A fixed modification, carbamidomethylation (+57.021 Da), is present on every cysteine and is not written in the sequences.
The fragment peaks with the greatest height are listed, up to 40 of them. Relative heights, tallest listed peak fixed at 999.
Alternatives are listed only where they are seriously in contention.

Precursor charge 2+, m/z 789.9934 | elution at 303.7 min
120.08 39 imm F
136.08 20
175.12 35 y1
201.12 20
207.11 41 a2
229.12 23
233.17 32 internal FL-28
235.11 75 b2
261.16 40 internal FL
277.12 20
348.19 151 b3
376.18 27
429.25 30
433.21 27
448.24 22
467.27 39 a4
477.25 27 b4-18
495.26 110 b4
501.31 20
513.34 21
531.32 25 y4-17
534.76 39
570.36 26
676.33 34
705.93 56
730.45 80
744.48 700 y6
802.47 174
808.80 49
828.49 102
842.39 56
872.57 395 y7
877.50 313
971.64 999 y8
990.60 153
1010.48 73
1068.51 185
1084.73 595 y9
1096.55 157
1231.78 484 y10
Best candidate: SFLFIVKPVIFIR (confident)
Mods: none
Molecular formula: C81H127N17O15
Calculated mass: 1577.9698 Da
Intensity explained: 69%
Bond coverage: 7 of 12
Protein's organism: Toxoplasma gondii
Measured neutral mass: 1577.972 Da
Order not fixed by the main ion series: S1-F2, P8-I12

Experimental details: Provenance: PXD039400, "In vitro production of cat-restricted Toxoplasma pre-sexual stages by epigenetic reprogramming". Organisms in this study: Homo sapiens and Toxoplasma gondii RH. The sample: strain: RH AP2XII-1 mAID / AP2XI-2 mAID; material: infected human foreskin fibroblast cells; genotype: AP2XII-1 and AP2XI-2 conditional double knockdown (auxin-inducible degron); treatment: indole-3-acetic acid (AP2 depletion); time: 48 h; medium: DMEM with 10% fetal bovine serum. Cleaved with trypsin. Which instrument? Q Exactive HF.